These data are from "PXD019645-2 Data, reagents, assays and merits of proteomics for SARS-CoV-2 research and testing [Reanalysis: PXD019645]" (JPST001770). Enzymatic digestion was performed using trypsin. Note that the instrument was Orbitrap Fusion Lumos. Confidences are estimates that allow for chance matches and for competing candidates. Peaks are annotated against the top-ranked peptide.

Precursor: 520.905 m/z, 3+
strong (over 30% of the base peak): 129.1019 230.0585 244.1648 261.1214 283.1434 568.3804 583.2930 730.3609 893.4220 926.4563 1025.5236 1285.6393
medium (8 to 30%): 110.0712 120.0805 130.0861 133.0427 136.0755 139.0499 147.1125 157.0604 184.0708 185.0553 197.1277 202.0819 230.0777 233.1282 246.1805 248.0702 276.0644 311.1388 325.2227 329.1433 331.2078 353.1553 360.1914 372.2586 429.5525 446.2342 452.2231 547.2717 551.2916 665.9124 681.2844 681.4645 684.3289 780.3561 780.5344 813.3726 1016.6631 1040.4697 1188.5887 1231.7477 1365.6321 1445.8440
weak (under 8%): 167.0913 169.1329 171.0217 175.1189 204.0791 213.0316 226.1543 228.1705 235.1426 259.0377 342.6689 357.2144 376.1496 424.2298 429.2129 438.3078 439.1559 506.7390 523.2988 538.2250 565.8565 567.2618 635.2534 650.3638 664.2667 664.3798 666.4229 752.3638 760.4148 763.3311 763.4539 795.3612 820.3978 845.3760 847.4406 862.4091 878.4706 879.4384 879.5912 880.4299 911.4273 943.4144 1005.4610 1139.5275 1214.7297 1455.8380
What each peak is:
110.07  immonium H
129.10  y1-H2O
130.09  y1-NH3
133.04  a1
136.08  immonium Y
147.11  y1
228.17  y2-H2O
246.18  y2
248.07  a2
276.06  b2
342.67  y6++
357.21  y3-H2O
360.19  PYV internal
376.15  DPY internal
439.16  EHGD internal
547.27  y5
635.25  b5
684.33  y6
795.36  y7-H2O
813.37  y7
926.46  y8
1025.52  y9
1188.59  y10
1285.64  y11
First choice: C(cam)DPYVLEHGDEVK
Assignment confidence: 99%
Also possible: none found
Modifications: carbamidomethylation on C1; Explained intensity: 29%; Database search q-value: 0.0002; Stretches of unproven order: C1-D2, G9-E11
Apparently also in the isolation window: NDVTNHVVLPVKPK, 3+, precursor 520.64. Ions: b2 230.08, y2 244.16, b3 329.14, y3 372.26, y5 568.38, y6 681.46, y7 780.53, y9 1016.66, y11 1231.75, y13 1445.84